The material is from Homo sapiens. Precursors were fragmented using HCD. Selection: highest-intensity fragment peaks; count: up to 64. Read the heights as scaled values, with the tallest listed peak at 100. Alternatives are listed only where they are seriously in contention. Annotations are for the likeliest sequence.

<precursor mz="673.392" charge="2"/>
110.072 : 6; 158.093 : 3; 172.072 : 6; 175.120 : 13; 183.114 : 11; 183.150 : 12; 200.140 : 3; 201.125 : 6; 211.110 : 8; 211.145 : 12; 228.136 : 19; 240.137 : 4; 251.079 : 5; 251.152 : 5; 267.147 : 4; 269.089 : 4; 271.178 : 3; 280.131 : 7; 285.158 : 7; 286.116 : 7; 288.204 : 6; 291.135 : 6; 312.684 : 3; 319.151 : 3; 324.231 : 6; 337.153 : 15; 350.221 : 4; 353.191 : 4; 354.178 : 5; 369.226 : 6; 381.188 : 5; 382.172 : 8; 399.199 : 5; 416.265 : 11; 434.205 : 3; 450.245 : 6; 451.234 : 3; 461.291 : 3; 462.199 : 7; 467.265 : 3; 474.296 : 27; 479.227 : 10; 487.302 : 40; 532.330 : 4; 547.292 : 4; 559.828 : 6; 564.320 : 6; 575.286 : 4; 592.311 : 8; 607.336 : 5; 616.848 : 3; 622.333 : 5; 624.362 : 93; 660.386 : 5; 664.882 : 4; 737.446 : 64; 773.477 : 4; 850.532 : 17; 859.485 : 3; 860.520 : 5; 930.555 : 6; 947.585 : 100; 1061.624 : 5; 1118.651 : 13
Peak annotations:
175.12,y1 +R
288.20,y2 +L
416.27,y3 +Q
487.30,y4 +A
624.36,y5 +H
737.45,y6 +L
369.23,y6++
850.53,y7 +L
947.59,y8 +P
474.30,y8++
1061.62,y9 +N
1118.65,y10 +G
559.83,y10++
616.85,y11++ +N
228.14,b2 +LN
285.16,b3 +G
399.20,b4 +N
859.49,b8
158.09,y1-NH3
271.18,y2-NH3
607.34,y5-NH3
930.56,y8-NH3
211.11,b2-NH3
267.15,b3-H2O
381.19,b4-H2O
382.17,b4-NH3
479.23,b5-NH3
592.31,b6-NH3
200.14,a2
664.88,prec-NH3++
172.07,int NG
183.15,int PL-CO
211.15,int PL
251.15,int LH
286.12,int NGN
324.23,int PLL
461.29,int PLLH
532.33,int PLLHA
660.39,int PLLHAQ
110.07,immonium H
Candidate: LNGNPLLHAQLR (0.99)
Chemical formula: C59H100N20O16
Theoretical neutral mass: 1344.7626 Da
Bonds covered: 11 of 11
Taxon: Homo sapiens
Precursor neutral mass: 1344.769 Da
Order taken from the database: none